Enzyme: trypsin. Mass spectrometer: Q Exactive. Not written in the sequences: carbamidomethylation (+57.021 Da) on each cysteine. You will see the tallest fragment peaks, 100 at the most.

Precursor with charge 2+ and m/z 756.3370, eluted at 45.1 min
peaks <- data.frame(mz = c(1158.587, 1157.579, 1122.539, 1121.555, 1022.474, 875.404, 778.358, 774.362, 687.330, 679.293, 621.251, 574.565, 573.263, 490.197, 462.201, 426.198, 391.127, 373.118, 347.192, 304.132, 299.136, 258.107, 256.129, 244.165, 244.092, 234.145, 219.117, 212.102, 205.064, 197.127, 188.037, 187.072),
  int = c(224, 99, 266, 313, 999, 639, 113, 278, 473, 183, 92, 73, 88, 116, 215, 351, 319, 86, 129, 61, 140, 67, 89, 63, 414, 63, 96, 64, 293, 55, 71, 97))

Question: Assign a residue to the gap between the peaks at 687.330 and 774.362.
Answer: The residue mass of serine (S) is 87.032, which matches the gap of 87.032.

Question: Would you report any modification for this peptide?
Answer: Yes. Modification entry: oxidation on M4.

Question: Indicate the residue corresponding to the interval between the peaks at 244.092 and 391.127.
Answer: Difference 147.035, in line with methionine (M) with oxidation (residue mass 147.035).

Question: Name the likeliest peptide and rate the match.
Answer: GEGM[Oxidation]VFTSPNEAEK, firm

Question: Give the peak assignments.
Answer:
187.072,b2
205.064,internal GM[Oxidation]
212.102,internal PN
244.092,b3
299.136,internal SPN
304.132,internal GM[Oxidation]V
347.192,y3
373.118,b4-H2O
391.127,b4
426.198,b5-CH4SO
462.201,a5
490.197,b5
573.263,b6-CH4SO
687.330,y6
774.362,y7
875.404,y8
1022.474,y9
1121.555,y10

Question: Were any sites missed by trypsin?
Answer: No missed sites.

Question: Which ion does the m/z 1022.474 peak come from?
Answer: Ion: y9. m/z: 1022.474. Corresponds to the last 9 residues (FTSPNEAEK), charge 1+.

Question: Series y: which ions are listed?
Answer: y3, y6, y7, y8, y9 and y10.